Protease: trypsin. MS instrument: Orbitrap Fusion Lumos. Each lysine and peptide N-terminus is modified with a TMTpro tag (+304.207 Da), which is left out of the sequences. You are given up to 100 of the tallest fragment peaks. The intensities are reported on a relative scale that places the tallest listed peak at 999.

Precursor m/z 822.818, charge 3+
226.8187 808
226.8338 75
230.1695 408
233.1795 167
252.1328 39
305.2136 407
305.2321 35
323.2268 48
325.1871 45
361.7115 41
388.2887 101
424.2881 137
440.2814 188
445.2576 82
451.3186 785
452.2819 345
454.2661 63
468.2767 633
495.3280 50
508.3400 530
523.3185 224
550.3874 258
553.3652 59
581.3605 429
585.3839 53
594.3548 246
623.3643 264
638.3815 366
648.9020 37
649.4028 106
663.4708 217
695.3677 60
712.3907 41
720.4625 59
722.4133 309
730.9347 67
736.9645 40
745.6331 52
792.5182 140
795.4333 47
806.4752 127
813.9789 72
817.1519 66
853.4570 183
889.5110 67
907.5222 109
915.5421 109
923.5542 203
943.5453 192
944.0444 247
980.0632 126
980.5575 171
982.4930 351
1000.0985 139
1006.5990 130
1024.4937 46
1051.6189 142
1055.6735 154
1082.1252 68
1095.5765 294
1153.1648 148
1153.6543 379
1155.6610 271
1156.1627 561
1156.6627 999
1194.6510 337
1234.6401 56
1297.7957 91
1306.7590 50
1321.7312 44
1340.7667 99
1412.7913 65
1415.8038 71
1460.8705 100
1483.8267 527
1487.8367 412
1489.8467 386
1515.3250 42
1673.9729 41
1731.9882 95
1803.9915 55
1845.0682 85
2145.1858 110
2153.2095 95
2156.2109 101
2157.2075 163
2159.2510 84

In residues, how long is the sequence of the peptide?
Peptide length = 14 residues.

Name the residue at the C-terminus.
K = lysine.

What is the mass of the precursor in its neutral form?
2465.432 Da, where the mass equals 3 times (m/z − 1.00728).

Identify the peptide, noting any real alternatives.
YLGPATVYEIKDGK (99%)

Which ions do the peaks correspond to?
whole tag 305.2136, a1 440.2814, y1 451.3186, b1 468.2767, y2 508.3400, a2 553.3652, b2 581.3605, y3 623.3643, b3 638.3815, y6++ 649.4028, y7-NH3++ 722.4133, y7++ 730.9347, b5 806.4752, p-NH3+++ 817.1519, b6-H2O 889.5110, b6 907.5222, y12++ 943.5453, y12++ 13C 944.0444, b12++ 980.0632, b12++ 13C 980.5575, y13++ 1000.0985, b7 1006.5990, y4 1055.6735, y6 1297.7957, y7 1460.8705, y10 1731.9882
Likely also present: FAAQMELVK, 2+, precursor 822.99. Ions: b2 523.3185, y2 550.3874, b3 594.3548, y3 663.4708, y4 792.5182, b5 853.4570, y5 923.5542, b6 982.4930, y6 1051.6189, b7 1095.5765, b8 1194.6510